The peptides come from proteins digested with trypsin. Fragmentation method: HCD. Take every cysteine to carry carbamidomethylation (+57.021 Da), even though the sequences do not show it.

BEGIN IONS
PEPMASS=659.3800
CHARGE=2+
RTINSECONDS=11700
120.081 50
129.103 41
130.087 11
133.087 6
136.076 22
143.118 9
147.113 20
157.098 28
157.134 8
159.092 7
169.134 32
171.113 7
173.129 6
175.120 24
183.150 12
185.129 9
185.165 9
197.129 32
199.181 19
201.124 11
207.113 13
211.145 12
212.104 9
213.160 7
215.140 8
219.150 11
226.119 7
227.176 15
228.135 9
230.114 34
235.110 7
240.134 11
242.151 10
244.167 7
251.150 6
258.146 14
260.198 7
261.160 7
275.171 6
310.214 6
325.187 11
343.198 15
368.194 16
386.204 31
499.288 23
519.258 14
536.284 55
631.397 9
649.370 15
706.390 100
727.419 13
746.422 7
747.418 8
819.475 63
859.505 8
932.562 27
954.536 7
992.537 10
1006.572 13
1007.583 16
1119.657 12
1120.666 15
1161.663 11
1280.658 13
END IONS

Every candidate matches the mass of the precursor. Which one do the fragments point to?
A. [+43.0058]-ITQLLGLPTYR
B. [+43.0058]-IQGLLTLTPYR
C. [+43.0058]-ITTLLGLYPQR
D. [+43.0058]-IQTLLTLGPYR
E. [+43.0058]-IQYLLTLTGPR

A
Matched b and y ions: 12 for A, 6 for B, 4 for C, 8 for D and 3 for E.

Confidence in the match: 0.99
Peaks accounted for: 706.390 = y6, 819.475 = y7, 536.284 = y4, 129.103 = a1, 230.114 = TQ internal, 386.204 = b3, 157.098 = b1, 932.562 = y8, 175.120 = y1, 499.288 = b4, 136.076 = imm. Y, 199.181 = LL-28 internal, 368.194 = b3-18, 649.370 = y5, 343.198 = TQL internal, 227.176 = LL internal, 519.258 = y4-17, 258.146 = b2, 211.145 = LP internal, 183.150 = LP-28 internal, 240.134 = b2-18, 325.187 = y5(2+), 1161.663 = y10, 242.151 = QL internal, 143.118 = LG-28 internal, 212.104 = TQ-18 internal, 171.113 = LG internal